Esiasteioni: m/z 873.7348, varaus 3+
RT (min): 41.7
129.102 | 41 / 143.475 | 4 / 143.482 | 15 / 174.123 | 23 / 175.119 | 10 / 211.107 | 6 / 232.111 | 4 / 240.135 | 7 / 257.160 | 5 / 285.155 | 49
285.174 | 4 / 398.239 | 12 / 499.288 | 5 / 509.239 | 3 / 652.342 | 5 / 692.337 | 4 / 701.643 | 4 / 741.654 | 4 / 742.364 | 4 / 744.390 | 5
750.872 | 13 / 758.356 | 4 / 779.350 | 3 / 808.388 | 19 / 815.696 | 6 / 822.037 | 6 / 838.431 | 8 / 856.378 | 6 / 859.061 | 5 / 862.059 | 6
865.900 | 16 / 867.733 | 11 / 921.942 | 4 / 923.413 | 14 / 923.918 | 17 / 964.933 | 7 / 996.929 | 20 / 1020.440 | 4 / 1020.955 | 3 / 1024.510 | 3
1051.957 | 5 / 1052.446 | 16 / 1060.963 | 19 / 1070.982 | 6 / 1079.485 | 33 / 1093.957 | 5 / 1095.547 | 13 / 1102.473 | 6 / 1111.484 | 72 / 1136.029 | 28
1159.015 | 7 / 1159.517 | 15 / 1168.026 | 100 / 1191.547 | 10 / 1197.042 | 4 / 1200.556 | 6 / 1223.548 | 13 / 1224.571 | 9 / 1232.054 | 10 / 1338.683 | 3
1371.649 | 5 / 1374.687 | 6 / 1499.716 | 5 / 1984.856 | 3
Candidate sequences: {"(cam)-VQLTQM(ox)DDDQLLENEQEARDR": "85%"}
PTMs: carbamidomethylation on the N-terminus and oxidation on M6
Formula: C104H171N33O44S
Calculated mass: 2618.1878 Da
Mass error: -2.0 ppm
Backbone bonds with an ion: 11 of 20
Neutral mass: 2618.183 Da
Stretches of unproven order: Q10-E13, N14-D20
Peak identities: 175.119: y1 | 509.239: y8^2 | 750.872: y12^2 | 808.388: y13^2 | 865.900: y14^2 | 923.413: y15^2 | 996.929: y16^2 | 1060.963: y17^2 | 1111.484: y18^2 | 1168.026: y19^2 | 1232.054: y20^2 | 285.155: b2 | 398.239: b3 | 499.288: b4 | 742.364: y12-NH3^2 | 964.933: y16-CH4SO^2 | 1051.957: y17-H2O^2 | 1052.446: y17-NH3^2 | 1079.485: y18-CH4SO^2 | 1102.473: y18-H2O^2 | 1136.029: y19-CH4SO^2 | 1159.015: y19-H2O^2 | 1159.517: y19-NH3^2 | 1223.548: y20-NH3^2 | 129.102: a1 | 257.160: a2 | 867.733: precursor-H2O^3 | 923.918: y15^2 13C

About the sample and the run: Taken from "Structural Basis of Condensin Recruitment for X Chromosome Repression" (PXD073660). Organism: Caenorhabditis elegans. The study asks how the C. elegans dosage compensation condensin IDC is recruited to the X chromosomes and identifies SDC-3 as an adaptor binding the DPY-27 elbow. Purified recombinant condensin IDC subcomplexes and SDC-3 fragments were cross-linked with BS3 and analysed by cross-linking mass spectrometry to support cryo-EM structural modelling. Experimental condition: treatment: BS3 cross-linking; dose: 0.5 mM BS3; extract: in-gel trypsin digest of cross-linked bands. Protein cleavage by trypsin. The mass spectrometer used for acquisition was Orbitrap Ascend.